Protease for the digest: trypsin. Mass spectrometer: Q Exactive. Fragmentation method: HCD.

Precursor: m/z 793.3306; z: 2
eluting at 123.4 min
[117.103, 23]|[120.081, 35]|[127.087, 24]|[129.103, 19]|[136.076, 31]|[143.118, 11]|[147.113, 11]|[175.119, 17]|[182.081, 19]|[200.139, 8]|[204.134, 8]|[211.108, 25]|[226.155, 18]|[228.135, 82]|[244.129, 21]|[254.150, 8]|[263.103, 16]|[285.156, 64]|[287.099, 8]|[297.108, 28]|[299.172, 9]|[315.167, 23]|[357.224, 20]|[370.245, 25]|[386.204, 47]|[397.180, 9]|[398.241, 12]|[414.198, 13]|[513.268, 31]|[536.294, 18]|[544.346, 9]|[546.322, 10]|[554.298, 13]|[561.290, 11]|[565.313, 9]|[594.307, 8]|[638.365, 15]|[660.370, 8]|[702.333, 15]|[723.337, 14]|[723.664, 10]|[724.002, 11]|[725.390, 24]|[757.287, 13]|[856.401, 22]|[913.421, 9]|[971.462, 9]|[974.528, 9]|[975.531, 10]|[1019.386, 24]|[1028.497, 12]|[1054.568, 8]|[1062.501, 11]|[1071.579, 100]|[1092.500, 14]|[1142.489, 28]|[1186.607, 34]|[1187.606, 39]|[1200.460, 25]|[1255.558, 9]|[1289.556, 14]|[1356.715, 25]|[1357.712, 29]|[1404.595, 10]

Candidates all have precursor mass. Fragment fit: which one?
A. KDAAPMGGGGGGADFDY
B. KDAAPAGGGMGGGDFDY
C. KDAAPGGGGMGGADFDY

B, KDAAPAGGGMGGGDFDY.

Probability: 90%
Peak annotations: imm. F = 120.081; imm. Y = 136.076; y1 = 182.081; b2 = 244.129; internal-GGGD = 287.099; y2 = 297.108; b3 = 315.167; b4 = 386.204; b6 = 554.298; b10 = 856.401; b11 = 913.421; b14 = 1142.489; y13 = 1200.460; b15 = 1289.556; b16 = 1404.595
Likely interfering peptide: VQGIDPGSGLNQASLK/2 at m/z 792.42, with y1 = 147.113; b2 = 228.135; b3 = 285.156; b4 = 398.241; b5 = 513.268; y5 = 546.322; y6 = 660.370; y10 = 974.528; y11 = 1071.579; y12 = 1186.607; y14 = 1356.715